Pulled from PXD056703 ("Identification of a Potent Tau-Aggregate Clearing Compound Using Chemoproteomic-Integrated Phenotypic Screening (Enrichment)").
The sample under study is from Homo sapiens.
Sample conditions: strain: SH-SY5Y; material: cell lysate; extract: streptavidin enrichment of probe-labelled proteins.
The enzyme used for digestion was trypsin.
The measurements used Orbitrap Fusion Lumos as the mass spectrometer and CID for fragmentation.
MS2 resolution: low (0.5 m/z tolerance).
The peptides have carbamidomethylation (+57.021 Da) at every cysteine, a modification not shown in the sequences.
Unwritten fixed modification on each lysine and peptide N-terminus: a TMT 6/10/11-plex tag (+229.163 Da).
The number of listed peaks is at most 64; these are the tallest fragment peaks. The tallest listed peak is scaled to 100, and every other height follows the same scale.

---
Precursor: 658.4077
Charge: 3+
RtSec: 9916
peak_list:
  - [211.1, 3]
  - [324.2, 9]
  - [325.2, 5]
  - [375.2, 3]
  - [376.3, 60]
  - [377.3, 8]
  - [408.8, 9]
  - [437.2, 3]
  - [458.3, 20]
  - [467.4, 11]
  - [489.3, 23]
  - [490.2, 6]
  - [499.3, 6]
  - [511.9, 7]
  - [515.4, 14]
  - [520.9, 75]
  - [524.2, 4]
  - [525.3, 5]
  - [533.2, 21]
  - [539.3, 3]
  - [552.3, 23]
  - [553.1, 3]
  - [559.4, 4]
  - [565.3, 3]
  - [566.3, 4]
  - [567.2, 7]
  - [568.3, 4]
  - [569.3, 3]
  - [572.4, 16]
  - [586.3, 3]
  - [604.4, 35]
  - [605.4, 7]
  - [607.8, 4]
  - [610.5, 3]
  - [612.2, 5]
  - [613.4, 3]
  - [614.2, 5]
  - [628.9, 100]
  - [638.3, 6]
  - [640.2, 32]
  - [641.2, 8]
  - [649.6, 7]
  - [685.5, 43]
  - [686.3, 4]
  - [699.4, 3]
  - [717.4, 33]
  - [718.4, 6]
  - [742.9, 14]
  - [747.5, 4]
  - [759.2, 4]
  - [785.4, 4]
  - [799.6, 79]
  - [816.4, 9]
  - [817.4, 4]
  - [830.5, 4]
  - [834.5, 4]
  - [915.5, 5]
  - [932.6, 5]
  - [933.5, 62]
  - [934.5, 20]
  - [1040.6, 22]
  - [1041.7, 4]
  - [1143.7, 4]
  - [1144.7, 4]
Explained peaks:
- y1 +K, 376.3
- y2 +I, 489.3
- y3 +D, 604.4
- y4 +I, 717.4
- y5 +I, 830.5
- y7 +PL, 1040.6
- y7^2, 520.9
- b5, 747.5
- b6 +S, 834.5
- b7 +V, 933.5
- b9 +PL, 1143.7
- b9^2, 572.4
- b10^2 +I, 628.9
- b11^2 +I, 685.5
- b12^2 +D, 742.9
- b13^2 +I, 799.6
- y4-18, 699.4
- b7-18, 915.5
- b7-18^2, 458.3
- b7^2 or b3-18, 467.4
- b6-18 or y13^2, 816.4
- y1 isotope, 377.3
- y2 isotope, 490.2
- y3 isotope, 605.4
- y4 isotope, 718.4
- b7 isotope, 934.5
- y7 isotope, 1041.7
Peptide call: LAADFSVPLIIDIK (99%)
PTMs: only the fixed ones | Monoisotopic mass: 1972.2014 Da | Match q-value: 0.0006 | From protein: Multifunctional protein CAD (CAD, P27708) | Location: 1418-1431 | Residues the ladder does not order: L1-F5, P8-L9